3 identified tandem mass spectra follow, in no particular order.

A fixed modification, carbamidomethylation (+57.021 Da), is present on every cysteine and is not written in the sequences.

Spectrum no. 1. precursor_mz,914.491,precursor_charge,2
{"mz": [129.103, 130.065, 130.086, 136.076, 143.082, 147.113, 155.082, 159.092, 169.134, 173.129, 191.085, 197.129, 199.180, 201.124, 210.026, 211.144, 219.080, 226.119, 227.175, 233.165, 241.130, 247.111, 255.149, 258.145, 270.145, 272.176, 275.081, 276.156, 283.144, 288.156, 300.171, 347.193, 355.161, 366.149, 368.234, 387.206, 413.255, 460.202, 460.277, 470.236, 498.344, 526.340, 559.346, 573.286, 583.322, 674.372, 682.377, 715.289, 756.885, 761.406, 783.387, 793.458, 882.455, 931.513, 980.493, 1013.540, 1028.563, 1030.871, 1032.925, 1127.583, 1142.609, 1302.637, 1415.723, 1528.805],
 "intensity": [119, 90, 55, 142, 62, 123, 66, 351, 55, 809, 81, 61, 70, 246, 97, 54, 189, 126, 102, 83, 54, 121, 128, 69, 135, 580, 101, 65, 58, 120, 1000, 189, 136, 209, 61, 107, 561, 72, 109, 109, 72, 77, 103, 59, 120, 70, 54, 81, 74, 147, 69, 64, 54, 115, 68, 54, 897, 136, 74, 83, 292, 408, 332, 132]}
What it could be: {"WLLLCNPGLSDVIAEK": 0.99}
Monoisotopic mass: 1826.9601 Da
Backbone bonds with an ion: 13 of 15
Peak labels:
147.113,y1
276.156,y2
347.193,y3
460.277,y4
559.346,y5
674.372,y6
761.406,y7
931.513,y9
1028.563,y10
1142.609,y11
1302.637,y12
1415.723,y13
1528.805,y14
300.171,b2
413.255,b3
526.340,b4
129.103,y1-H2O
130.086,y1-NH3
258.145,y2-H2O
783.387,b6-NH3
272.176,a2
498.344,a4
155.082,internal-PG
173.129,internal-LS-CO
199.180,internal-LL-CO
201.124,internal-LS
227.175,internal-LL
275.081,internal-CN
387.206,internal-LLC
159.092,imm. W

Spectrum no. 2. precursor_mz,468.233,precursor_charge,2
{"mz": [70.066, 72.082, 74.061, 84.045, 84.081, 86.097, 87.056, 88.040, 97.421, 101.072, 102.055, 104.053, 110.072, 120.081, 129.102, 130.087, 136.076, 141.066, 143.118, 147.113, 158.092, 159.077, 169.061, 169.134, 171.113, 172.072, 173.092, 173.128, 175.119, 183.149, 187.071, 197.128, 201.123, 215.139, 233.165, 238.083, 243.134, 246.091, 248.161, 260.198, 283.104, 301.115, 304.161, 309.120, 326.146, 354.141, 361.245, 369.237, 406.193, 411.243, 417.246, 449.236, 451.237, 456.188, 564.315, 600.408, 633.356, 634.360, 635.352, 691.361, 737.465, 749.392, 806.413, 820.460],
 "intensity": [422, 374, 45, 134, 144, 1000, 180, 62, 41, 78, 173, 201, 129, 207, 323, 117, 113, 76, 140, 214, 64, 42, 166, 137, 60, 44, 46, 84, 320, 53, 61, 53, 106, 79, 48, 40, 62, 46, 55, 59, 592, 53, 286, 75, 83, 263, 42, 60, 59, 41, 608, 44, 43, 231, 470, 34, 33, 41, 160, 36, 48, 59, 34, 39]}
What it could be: {"EGGQFLER": 0.90}
Monoisotopic mass: 934.4508 Da
Backbone bonds with an ion: 6 of 7
Peak labels:
175.119,y1
304.161,y2
417.246,y3
564.315,y4
749.392,y6
806.413,y7
187.071,b2
158.092,y1-NH3
169.061,b2-H2O
354.141,b4-H2O
102.055,a1
159.077,a2
215.139,internal-LE-CO
243.134,internal-LE
84.045,imm. E-H2O
86.097,imm. L/I
101.072,imm. Q
120.081,imm. F

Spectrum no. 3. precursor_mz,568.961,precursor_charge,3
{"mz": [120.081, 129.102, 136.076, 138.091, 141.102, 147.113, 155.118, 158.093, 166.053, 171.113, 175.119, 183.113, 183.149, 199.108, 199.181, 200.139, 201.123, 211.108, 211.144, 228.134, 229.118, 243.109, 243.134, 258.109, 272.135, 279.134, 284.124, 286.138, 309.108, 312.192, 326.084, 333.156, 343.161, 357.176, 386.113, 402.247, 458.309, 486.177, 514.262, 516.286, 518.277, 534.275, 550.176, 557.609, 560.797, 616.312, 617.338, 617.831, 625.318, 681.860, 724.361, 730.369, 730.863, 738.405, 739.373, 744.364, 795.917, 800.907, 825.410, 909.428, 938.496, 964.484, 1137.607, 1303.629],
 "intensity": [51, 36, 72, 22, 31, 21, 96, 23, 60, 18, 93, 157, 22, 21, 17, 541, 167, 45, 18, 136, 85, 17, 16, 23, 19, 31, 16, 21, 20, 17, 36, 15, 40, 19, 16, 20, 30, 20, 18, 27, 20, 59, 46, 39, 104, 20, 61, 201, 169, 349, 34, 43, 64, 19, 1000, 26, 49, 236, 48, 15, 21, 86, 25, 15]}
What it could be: {"NLDIERPSYTNLNR": 0.99}
Monoisotopic mass: 1703.8591 Da
Backbone bonds with an ion: 10 of 13
Peak labels:
175.119,y1
402.247,y3
516.286,y4
617.338,y5
964.484,y8
560.797,y9^2+
625.318,y10^2+
681.860,y11^2+
739.373,y12^2+
795.917,y13^2+
228.134,b2
343.161,b3
1303.629,b11
158.093,y1-NH3
272.135,y2-NH3
616.312,y10-H2O^2+
730.369,y12-H2O^2+
730.863,y12-NH3^2+
211.108,b2-NH3
724.361,b6-NH3
200.139,a2
201.123,internal-LD-CO
229.118,internal-LD
243.134,internal-IE
514.262,internal-DIER
136.076,imm. Y

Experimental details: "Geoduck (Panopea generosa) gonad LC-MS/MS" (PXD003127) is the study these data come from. Cleaved with trypsin. Note that the data were acquired on Q Exactive with HCD fragmentation.